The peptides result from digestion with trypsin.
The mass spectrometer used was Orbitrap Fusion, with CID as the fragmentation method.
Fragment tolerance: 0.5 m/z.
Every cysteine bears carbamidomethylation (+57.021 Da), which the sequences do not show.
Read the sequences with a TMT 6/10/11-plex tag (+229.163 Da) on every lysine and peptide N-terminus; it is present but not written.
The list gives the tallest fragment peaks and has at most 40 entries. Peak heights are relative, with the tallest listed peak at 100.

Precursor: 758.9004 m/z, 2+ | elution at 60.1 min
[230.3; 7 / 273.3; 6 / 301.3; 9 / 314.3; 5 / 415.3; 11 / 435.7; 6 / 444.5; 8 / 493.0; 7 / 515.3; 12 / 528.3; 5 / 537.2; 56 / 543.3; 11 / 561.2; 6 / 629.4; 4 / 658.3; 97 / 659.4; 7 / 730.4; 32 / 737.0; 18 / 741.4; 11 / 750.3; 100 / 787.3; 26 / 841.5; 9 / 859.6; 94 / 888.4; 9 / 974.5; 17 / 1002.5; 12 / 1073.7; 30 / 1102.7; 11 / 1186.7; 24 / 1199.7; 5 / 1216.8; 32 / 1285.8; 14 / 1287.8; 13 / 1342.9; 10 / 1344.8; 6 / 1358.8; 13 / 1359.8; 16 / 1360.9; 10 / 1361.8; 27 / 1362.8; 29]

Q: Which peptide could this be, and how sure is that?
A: {"ANQDETNALVGR": "99%"}

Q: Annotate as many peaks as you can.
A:
- y4, 444.5
- y6, 629.4
- y7, 730.4
- y8, 859.6
- y9, 974.5
- y10, 1102.7
- y11, 1216.8
- b1, 301.3
- b2, 415.3
- b3, 543.3
- b4, 658.3
- b5, 787.3
- b6, 888.4
- b7, 1002.5
- b8, 1073.7
- b9, 1186.7
- b10, 1285.8
- b11, 1342.9
- y3-NH3, 314.3
- y8-H2O, 841.5
- y11-NH3, 1199.7
- a1, 273.3
- y5 or a3, 515.3
- precursor-H2O++, 750.3
- b4 isotope, 659.4